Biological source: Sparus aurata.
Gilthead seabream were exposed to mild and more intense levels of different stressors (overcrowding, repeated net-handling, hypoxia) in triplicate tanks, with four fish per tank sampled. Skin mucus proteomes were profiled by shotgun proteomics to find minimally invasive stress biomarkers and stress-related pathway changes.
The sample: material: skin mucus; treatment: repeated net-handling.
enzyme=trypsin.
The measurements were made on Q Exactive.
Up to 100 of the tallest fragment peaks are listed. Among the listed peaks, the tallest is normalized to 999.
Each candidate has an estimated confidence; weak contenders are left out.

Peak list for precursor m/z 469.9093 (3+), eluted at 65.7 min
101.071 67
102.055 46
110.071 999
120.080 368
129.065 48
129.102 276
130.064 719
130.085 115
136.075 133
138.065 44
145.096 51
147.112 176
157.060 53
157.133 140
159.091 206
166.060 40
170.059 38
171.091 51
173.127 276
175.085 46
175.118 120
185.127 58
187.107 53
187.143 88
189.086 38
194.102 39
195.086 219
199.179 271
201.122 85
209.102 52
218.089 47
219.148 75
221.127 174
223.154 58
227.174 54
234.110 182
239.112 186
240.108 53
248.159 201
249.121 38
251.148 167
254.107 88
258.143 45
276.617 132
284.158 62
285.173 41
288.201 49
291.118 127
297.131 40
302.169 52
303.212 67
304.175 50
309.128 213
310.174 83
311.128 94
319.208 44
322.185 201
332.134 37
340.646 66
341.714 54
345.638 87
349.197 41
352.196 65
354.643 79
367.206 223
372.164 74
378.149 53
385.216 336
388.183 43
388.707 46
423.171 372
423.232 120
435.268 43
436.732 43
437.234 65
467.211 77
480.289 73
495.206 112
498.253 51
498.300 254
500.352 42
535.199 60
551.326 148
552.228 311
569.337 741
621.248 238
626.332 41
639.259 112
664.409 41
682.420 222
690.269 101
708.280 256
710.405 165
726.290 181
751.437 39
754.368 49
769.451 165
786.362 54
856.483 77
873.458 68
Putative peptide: HGNWGSSLALHTK
Confidence: almost certain, 99%
PTMs: none; Chemical formula: C62H94N20O18; Precursor mass error: +0.4 ppm; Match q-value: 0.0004; Stretches of unproven order: H1-G2
Marked peaks:
  147.112 y1
  248.159 y2
  385.216 y3
  498.300 y4
  569.337 y5
  285.173 y5++
  682.420 y6
  341.714 y6++
  769.451 y7
  856.483 y8
  195.086 b2
  309.128 b3
  495.206 b4
  552.228 b5
  276.617 b5++
  639.259 b6
  726.290 b7
  129.102 y1-H2O
  130.085 y1-NH3
  367.206 y3-H2O
  480.289 y4-H2O
  551.326 y5-H2O
  664.409 y6-H2O
  751.437 y7-H2O
  291.118 b3-H2O
  535.199 b5-NH3
  621.248 b6-H2O
  311.128 b6-H2O++
  708.280 b7-H2O
  354.643 b7-H2O++
  467.211 a4
  157.133 internal LA-CO
  173.127 internal SL-CO
  185.127 internal LA
  201.122 internal SL
  223.154 internal LH-CO
  239.112 internal HT
  251.148 internal LH
  322.185 internal ALH
  352.196 internal LHT
  423.232 internal ALHT
  435.268 internal LALH
  110.071 Imm-H
  159.091 Imm-W